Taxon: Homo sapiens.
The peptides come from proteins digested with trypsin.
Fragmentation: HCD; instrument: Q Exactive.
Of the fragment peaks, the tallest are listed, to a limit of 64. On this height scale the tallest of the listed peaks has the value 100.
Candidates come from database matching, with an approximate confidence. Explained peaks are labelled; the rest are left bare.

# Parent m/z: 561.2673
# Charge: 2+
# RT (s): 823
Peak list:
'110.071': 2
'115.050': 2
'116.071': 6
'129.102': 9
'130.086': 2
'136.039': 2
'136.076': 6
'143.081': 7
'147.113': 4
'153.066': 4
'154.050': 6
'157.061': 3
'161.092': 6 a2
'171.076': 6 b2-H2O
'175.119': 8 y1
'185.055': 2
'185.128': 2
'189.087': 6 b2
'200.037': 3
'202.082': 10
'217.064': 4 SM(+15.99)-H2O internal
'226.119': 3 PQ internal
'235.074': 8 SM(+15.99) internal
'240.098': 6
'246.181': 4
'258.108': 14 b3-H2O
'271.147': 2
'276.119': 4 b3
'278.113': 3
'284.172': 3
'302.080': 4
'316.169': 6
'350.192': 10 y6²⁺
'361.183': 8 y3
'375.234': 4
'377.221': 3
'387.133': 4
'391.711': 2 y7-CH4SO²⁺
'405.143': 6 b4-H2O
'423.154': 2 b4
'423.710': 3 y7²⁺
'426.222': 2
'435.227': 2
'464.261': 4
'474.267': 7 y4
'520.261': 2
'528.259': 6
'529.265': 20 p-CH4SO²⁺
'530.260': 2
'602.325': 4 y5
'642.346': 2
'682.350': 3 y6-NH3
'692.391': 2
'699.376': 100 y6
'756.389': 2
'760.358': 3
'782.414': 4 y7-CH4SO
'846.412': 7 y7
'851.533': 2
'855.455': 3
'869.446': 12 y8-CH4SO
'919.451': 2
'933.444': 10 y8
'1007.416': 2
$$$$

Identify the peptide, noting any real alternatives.
STSM(+15.99)PQLGER
How sure: confident, 99%